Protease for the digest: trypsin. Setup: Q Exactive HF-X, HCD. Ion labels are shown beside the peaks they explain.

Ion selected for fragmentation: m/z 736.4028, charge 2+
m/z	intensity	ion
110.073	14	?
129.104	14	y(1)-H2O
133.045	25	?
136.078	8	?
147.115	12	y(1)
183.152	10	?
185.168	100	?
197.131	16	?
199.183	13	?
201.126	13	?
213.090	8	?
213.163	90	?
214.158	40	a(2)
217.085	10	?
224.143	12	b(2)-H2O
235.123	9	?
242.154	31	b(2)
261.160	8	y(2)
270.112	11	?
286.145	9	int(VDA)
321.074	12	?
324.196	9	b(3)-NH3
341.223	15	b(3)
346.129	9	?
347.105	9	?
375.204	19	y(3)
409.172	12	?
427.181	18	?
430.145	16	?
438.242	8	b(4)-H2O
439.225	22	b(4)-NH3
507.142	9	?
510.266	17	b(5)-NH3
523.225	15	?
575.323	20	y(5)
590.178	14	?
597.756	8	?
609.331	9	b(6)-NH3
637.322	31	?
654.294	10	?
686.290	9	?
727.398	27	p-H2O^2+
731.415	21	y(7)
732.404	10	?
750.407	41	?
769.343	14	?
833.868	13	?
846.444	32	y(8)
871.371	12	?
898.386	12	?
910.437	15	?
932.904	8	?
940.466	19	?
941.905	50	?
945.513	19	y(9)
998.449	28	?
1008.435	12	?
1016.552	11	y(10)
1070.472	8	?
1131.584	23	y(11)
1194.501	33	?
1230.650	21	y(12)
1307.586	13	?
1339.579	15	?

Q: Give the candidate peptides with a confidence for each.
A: QLVDAVDGVTVNNK
Confidence: 99%
Probable co-eluting peptide: VLISEETEIGEHNAYSC[Carbamidomethyl]EK, charge 3, m/z 736.69; its peaks: 213.163 b(2), 523.225 y(4), 686.290 y(5), 871.371 y(7), 1008.435 y(8), 1194.501 y(10), 1307.586 y(11)